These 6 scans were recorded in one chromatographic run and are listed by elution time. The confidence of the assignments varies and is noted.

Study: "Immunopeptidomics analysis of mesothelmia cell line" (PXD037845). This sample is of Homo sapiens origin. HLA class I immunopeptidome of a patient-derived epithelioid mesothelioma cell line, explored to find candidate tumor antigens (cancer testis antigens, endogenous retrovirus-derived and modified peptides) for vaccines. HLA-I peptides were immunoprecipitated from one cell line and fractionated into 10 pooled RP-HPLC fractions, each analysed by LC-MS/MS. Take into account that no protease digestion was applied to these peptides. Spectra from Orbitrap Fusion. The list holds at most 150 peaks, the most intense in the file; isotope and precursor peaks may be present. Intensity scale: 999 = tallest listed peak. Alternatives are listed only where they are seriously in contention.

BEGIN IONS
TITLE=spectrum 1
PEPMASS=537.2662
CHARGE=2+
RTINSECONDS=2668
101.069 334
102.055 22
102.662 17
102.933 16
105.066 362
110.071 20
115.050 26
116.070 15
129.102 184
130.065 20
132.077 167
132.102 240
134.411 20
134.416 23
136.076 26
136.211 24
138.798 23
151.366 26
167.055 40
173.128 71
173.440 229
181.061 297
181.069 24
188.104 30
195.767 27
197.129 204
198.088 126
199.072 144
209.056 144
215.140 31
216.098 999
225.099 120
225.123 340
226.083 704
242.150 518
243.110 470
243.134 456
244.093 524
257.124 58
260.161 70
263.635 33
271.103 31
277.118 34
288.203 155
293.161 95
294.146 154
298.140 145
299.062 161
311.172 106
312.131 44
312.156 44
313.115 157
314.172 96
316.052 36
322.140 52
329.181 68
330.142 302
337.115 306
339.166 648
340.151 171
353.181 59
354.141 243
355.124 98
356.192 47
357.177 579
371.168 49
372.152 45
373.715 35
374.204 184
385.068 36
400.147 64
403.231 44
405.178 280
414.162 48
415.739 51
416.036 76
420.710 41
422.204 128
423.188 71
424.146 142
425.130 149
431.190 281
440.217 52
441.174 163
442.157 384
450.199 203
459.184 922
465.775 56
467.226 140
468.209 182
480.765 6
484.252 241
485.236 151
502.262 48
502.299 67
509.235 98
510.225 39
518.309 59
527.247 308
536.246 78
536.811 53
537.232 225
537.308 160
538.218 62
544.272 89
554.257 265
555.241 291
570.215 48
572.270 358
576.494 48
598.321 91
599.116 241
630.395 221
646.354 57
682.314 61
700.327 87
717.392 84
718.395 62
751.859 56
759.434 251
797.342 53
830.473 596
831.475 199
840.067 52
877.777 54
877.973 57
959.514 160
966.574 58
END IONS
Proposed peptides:
- SQNELQNQL, confident, 99%
Residues whose order the peaks leave open: S1-Q2
Ion assignments: immonium E 102.055, y1 132.102, a2 188.104, b2-H2O 198.088, b2-NH3 199.072, b2 216.098, y2-H2O 242.150, y2-NH3 243.134, y2 260.161, b3-H2O 312.131, b3-NH3 313.115, b3 330.142, int(QNE-H2O) 354.141, y3-H2O 356.192, y3-NH3 357.177, int(QNQ) 371.168, int(QNE) 372.152, y3 374.204, a4 431.190, b4-H2O 441.174, b4-NH3 442.157, b4 459.184, y4-H2O 484.252, y4-NH3 485.236, y4 502.262, a5 544.272, b5-H2O 554.257, b5-NH3 555.241, b5 572.270, y5-NH3 598.321, b6-H2O 682.314, b6 700.327, b7-NH3 797.342

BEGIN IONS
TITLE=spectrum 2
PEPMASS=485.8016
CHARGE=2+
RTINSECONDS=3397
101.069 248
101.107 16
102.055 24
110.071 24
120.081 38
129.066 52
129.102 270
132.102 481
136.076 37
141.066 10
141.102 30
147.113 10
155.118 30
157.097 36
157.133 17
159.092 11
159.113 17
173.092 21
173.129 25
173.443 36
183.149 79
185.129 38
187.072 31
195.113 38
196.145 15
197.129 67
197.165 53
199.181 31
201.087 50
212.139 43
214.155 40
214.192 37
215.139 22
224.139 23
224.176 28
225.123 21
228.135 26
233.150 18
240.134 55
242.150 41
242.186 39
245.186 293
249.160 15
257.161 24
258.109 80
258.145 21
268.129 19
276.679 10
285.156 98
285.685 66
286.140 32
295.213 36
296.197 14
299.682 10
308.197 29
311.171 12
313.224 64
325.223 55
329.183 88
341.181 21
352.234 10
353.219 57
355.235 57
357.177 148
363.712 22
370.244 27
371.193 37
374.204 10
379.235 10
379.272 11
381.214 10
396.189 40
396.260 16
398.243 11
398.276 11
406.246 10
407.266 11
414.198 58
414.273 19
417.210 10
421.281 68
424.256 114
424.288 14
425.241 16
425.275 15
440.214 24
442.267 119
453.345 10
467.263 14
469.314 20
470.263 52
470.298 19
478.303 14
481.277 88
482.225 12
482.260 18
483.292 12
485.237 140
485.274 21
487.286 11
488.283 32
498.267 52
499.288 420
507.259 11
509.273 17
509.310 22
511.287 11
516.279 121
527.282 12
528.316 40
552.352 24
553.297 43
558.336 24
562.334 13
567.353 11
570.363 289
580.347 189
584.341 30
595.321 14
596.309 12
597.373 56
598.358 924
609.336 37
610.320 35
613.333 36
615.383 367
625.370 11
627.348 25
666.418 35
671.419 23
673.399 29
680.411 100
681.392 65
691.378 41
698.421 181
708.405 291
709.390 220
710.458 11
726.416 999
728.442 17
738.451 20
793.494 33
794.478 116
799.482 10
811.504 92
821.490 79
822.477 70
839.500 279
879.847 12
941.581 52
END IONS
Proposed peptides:
- KLAEGVQLL, probable, 95%
Residues whose order the peaks leave open: K1-L2
Ion assignments: a1 101.107, immonium E 102.055, int(GV-CO) 129.102, y1 132.102, int(GV) 157.097, int(LA-CO) 157.133, int(AE-CO) 173.092, int(LA) 185.129, int(EG) 187.072, int(AE) 201.087, int(QL-CO) 214.155, a2 214.192, b2-H2O 224.176, int(VQ) 228.135, int(QL) 242.150, b2 242.186, y2 245.186, int(AEG) 258.109, int(EGV-H2O) 268.129, int(GVQ) 285.156, int(EGV) 286.140, b3-H2O 295.213, b3-NH3 296.197, b6^2 299.682, b3 313.224, y3-H2O 355.235, int(AEGV) 357.177, b7^2 363.712, int(LAEG) 371.193, int(GVQL) 398.243, int(EGVQ) 414.198, a4 414.273, b4-H2O 424.256, b4-NH3 425.241, b4 442.267, b5-H2O 481.277, b5-NH3 482.260, b5 499.288, a6 570.363, b6-H2O 580.347, b6 598.358, a7 698.421, b7-H2O 708.405, b7-NH3 709.390, b7 726.416, a8 811.504, b8-H2O 821.490, b8-NH3 822.477, b8 839.500

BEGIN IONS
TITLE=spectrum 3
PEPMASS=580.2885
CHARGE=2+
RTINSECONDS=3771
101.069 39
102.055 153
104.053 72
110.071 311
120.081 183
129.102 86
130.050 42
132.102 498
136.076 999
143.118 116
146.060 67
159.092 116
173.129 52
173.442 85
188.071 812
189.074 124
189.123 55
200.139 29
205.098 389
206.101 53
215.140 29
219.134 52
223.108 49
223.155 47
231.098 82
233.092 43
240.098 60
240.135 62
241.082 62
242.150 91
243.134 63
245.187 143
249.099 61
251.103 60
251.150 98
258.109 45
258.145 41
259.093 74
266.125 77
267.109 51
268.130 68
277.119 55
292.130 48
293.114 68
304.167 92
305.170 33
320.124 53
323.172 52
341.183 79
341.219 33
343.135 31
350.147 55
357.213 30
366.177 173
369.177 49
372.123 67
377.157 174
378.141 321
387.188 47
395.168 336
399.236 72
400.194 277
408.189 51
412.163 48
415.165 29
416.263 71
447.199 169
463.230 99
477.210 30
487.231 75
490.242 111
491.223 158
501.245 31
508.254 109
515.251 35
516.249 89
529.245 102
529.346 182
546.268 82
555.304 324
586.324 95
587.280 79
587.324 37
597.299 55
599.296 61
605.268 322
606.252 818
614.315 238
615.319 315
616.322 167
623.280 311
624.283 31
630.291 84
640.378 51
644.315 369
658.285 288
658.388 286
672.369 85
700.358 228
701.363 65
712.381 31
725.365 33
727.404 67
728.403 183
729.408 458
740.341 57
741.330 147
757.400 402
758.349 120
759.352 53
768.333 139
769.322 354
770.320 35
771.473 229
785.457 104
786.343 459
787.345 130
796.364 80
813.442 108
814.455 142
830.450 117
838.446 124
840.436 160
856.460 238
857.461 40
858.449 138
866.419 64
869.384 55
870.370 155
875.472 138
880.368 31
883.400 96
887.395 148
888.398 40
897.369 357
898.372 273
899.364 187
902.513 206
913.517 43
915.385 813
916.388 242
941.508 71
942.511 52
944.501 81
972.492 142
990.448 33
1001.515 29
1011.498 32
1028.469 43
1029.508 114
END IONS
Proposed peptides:
- QEHLDYEII, confident, 99%
Residues whose order the peaks leave open: Q1-E2
Ion assignments: immonium E 102.055, immonium H 110.071, y1 132.102, immonium Y 136.076, b2-H2O 240.098, b2-NH3 241.082, y2 245.187, b2 258.109, int(HLD) 366.177, b3-H2O 377.157, b3-NH3 378.141, b3 395.168, b4-H2O 490.242, b4-NH3 491.223, b4 508.254, int(HLDY) 529.245, b5-H2O 605.268, b5-NH3 606.252, b5 623.280, b5 iso1 624.283, a6 758.349, a6 iso1 759.352, b6-H2O 768.333, b6-NH3 769.322, b6-NH3 iso1 770.320, b6 786.343, b6 iso1 787.345, a7 887.395, a7 iso1 888.398, b7-H2O 897.369, b7-H2O iso1 898.372, b7 915.385, b7 iso1 916.388, b8 1028.469

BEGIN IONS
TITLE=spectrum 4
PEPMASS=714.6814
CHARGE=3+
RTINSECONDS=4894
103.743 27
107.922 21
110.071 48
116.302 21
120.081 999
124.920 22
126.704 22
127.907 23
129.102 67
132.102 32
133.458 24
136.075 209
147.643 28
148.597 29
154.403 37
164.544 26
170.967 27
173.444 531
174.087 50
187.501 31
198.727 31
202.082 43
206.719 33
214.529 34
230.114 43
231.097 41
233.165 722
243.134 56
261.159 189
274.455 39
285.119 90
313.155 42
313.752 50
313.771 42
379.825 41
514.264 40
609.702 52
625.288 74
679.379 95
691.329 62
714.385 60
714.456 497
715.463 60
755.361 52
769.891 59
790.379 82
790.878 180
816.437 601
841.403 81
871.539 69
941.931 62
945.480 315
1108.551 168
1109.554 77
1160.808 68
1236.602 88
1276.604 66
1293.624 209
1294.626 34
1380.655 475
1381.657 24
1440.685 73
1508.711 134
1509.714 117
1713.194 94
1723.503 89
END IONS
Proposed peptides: unassigned

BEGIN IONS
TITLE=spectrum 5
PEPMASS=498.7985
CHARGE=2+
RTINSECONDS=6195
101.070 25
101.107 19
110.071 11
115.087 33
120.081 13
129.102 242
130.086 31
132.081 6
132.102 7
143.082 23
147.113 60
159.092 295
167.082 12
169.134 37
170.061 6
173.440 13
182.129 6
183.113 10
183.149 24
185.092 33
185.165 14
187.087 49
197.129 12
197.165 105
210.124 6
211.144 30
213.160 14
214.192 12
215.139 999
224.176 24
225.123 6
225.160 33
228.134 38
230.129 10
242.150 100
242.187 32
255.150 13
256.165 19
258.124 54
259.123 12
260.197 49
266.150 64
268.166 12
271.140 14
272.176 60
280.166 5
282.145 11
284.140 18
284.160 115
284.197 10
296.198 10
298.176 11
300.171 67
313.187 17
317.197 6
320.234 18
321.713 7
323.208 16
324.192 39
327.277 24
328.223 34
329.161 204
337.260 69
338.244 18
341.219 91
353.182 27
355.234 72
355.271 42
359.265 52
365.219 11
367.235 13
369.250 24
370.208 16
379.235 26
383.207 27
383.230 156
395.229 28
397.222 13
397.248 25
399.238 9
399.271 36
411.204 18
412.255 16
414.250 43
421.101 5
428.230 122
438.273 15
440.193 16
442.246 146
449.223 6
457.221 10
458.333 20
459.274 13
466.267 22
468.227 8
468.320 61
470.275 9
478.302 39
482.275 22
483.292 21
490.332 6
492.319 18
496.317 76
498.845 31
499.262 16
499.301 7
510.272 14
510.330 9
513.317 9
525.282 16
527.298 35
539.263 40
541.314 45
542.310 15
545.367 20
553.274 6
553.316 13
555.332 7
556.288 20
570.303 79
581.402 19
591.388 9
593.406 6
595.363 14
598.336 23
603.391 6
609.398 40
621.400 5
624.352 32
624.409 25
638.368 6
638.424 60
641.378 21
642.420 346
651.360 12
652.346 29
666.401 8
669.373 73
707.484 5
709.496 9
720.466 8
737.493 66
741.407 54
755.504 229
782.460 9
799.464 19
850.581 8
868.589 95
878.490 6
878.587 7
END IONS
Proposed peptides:
- AAWLQVLPV, probable, 90%
Residues whose order the peaks leave open: P8-V9
Ion assignments: immonium Q 101.070, a2 115.087, b2 143.082, immonium W 159.092, y2-H2O 197.129, y2 215.139, y3 328.223, b3 329.161, int(LQV) 341.219, a4 414.250, int(WLQ) 428.230, int(QVLP) 438.273, b4 442.246, int(WLQV) 527.298, a5 542.310, b5-NH3 553.274, b5 570.303, a6 641.378, b6-H2O 651.360, b6-NH3 652.346, b6 669.373, b7 782.460
Further peaks fit a co-eluting peptide: KLLPSVVLK (2+, m/z 498.85): y1 147.113, b2 242.187, y2 260.197, b3 355.271, y3 359.265, y4 458.333, y5 545.367, b6 638.424, y6 642.420, b7 737.493, y7 755.504, b8 850.581, y8 868.589

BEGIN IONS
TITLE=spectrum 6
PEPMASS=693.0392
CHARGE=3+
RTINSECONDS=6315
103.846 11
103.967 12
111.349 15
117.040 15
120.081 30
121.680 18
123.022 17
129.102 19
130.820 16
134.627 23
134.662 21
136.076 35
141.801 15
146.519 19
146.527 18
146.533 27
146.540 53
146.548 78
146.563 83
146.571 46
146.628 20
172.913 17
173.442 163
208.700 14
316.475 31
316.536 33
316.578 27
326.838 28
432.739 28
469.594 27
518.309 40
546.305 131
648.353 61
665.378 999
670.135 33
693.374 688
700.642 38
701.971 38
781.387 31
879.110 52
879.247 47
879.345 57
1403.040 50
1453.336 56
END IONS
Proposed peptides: no peptide assigned